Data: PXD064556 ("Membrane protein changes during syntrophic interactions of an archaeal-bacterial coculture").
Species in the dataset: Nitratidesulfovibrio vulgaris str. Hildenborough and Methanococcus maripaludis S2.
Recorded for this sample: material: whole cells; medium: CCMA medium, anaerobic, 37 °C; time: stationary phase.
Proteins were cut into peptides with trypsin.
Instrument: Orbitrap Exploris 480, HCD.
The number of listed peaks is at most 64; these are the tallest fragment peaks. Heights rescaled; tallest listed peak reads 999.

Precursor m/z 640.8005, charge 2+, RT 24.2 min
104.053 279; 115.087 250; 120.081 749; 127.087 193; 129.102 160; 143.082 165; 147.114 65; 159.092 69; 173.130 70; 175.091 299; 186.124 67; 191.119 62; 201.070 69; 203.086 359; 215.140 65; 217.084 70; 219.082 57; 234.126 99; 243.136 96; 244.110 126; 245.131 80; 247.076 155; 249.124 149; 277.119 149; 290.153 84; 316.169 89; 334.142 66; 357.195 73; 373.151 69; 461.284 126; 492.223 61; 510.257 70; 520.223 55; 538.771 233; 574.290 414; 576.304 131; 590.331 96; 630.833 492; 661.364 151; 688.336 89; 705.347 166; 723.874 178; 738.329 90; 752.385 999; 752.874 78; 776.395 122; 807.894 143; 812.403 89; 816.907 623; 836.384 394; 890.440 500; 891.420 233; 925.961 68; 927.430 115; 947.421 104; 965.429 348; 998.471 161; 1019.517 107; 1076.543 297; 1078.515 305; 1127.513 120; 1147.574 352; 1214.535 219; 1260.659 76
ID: AMLEMESDNLK
Estimated confidence: very strong, 99%
Calculated monoisotopic mass: 1279.5788 Da
Share of listed intensity explained: 22%
Species: Methanococcus maripaludis
Residues whose order the peaks leave open: A1-M2, S7-L10
What each peak is: 104.053 (Imm-M), 129.102 (y1-H2O), 147.114 (y1), 175.091 (a2), 203.086 (b2), 316.169 (b3), 576.304 (y5), 705.347 (y6), 836.384 (y7), 947.421 (y8-H2O), 965.429 (y8), 1078.515 (y9)
Another precursor seems to contribute: AAFEGWLAGKDDAEASRK [z=3] - 143.082 (b2), 290.153 (b3), 461.284 (y4), 590.331 (y5), 661.364 (y6), 776.395 (y7), 891.420 (y8), 1019.517 (y9), 1076.543 (y10), 1147.574 (y11), 1260.659 (y12)